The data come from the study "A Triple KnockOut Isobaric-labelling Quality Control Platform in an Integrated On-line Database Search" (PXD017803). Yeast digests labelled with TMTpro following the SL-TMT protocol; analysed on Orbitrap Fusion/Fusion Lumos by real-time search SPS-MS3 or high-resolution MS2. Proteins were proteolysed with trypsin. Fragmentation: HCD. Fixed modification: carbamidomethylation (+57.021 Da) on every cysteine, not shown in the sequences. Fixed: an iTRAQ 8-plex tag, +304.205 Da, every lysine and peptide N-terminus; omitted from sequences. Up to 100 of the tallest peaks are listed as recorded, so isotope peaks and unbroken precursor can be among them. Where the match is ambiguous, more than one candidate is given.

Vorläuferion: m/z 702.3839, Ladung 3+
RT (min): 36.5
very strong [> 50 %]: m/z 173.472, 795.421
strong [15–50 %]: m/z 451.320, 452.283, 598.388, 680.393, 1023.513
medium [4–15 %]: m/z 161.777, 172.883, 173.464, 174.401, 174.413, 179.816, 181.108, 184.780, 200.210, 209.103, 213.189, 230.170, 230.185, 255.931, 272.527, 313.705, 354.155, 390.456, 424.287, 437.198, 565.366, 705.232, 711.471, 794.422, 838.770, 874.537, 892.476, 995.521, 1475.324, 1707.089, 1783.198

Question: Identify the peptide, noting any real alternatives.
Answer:
- FIDDPMHAYIFK (0.99)

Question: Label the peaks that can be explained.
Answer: 451.320 [y1] | 598.388 [y2] | 711.471 [y3] | 874.537 [y4] | 452.283 [b1] | 565.366 [b2] | 680.393 [b3] | 795.421 [b4] | 892.476 [b5] | 1023.513 [b6] | 424.287 [a1] | 995.521 [a6] | 181.108 [int HA-28] | 209.103 [int HA] | 437.198 [int PMHA]

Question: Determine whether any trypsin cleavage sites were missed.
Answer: Missed cleavages: none.

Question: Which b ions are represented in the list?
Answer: b1, b2, b3, b4, b5 and b6.